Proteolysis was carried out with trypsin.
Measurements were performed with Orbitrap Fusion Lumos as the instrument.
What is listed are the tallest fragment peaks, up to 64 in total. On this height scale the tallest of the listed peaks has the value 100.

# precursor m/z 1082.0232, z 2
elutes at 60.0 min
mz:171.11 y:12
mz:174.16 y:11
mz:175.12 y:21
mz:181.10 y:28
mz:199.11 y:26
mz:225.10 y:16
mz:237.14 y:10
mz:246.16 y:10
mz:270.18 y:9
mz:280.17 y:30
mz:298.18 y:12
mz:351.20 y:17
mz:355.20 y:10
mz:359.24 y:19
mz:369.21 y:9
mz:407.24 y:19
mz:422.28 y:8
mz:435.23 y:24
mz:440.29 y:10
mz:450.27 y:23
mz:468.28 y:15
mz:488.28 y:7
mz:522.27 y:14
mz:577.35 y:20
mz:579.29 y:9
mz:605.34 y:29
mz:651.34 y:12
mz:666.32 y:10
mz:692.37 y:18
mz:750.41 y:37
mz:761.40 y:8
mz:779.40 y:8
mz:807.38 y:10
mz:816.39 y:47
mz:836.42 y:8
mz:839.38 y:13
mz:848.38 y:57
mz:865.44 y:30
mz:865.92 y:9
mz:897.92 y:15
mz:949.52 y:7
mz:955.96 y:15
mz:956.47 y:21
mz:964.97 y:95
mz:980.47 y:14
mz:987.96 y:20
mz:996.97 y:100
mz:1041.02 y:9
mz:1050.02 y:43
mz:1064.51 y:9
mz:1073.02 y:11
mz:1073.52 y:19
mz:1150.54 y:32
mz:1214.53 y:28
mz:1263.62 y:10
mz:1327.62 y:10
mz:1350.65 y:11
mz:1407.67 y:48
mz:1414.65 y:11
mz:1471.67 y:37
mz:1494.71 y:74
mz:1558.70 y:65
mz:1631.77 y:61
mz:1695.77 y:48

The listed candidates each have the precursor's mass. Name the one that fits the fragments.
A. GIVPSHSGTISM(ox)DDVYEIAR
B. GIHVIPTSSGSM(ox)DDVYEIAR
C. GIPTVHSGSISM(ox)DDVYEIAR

It's C: GIPTVHSGSISM(ox)DDVYEIAR. Number of matched b and y ions: 15 for A, 13 for B and 24 for C.

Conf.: very high
Peak assignments: 171.11 is b2, 175.12 is y1, 181.10 is int(PT-H2O), 199.11 is int(PT), 225.10 is int(HS), 237.14 is int(VH), 246.16 is y2, 280.17 is int(PTV-H2O), 298.18 is int(PTV), 351.20 is b4-H2O, 359.24 is y3, 369.21 is b4, 435.23 is int(PTVH), 440.29 is a5, 450.27 is b5-H2O, 468.28 is b5, 488.28 is y4, 522.27 is int(PTVHS), 577.35 is a6, 579.29 is int(PTVHSG), 605.34 is b6, 651.34 is y5, 692.37 is b7, 750.41 is y6, 816.39 is y15-CH4SO(2+), 836.42 is b9, 839.38 is y15-H2O(2+), 848.38 is y15(2+), 865.44 is y7, 865.92 is y16-CH4SO(2+), 897.92 is y16(2+), 949.52 is b10, 964.97 is y18-CH4SO(2+), 980.47 is y8, 987.96 is y18-H2O(2+), 996.97 is y18(2+), 1050.02 is precursor-CH4SO(2+), 1073.02 is precursor-H2O(2+), 1073.52 is precursor-NH3(2+), 1150.54 is y10-CH4SO, 1214.53 is y10, 1263.62 is y11-CH4SO, 1327.62 is y11, 1350.65 is y12-CH4SO, 1407.67 is y13-CH4SO, 1414.65 is y12, 1471.67 is y13, 1494.71 is y14-CH4SO, 1558.70 is y14, 1631.77 is y15-CH4SO, 1695.77 is y15